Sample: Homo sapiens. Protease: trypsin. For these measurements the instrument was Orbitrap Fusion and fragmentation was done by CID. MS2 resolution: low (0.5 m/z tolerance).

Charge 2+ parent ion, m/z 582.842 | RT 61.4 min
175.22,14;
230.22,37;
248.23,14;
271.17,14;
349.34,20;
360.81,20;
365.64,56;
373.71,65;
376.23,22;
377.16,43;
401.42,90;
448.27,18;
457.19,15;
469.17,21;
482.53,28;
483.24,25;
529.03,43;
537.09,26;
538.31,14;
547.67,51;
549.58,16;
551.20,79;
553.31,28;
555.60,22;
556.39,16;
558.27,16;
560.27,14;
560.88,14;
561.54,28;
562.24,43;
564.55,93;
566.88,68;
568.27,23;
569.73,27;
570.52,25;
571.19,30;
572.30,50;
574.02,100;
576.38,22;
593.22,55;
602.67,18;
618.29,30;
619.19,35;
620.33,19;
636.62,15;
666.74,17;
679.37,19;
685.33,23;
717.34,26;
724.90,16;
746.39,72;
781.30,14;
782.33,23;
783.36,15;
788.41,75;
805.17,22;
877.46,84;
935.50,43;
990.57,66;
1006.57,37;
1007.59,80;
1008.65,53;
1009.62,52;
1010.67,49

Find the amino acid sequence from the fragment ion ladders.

With a charge of 2+, the precursor at m/z 582.842 amounts to 1163.669 Da as a neutral molecule.

y ions, from the C-terminus, starting at water plus a proton (19.018):
y1 175.22: +156.20 = R
y 717.34: +542.12 = a gap of unknown composition
y 788.41: +71.07 = A
The whole peptide (MH+) lies 376.27 above the last y ion, matching F with the terminal +229.16

Take a proton (1.007) as the start and read the b series from the N-terminus:
b1 377.16: +376.15 = F with the terminal +229.16
b2 448.27: +71.11 = A
b3 576.38: +128.11 = Q
b 746.39: +170.01 = tentatively A + V, or G + L/I, order unknown
b 877.46: +131.07 = M
b 990.57: +113.11 = L/I
Step from the final b ion to the whole peptide (MH+ - H2O): 156.10 = R

Reading, N- to C-terminus: (tmt)-FAQ<170.01>MLR (unresolved stretches are given as masses). Mass does not tell L from I, so L stands for either.

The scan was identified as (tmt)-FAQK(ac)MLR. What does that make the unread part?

170.01 Da is K(ac), whose residues add up to 170.106.
Peptide mass: 1163.669 Da (calculated).

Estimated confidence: 98%
Identified fragments: [(574.02, "precursor-H2O++"), (877.46, "b5"), (788.41, "y6"), (746.39, "b4"), (990.57, "b6"), (373.71, "b4++"), (377.16, "b1"), (717.34, "y5"), (576.38, "b3"), (349.34, "a1"), (448.27, "b2"), (558.27, "b3-H2O"), (175.22, "y1"), (271.17, "y2-NH3")]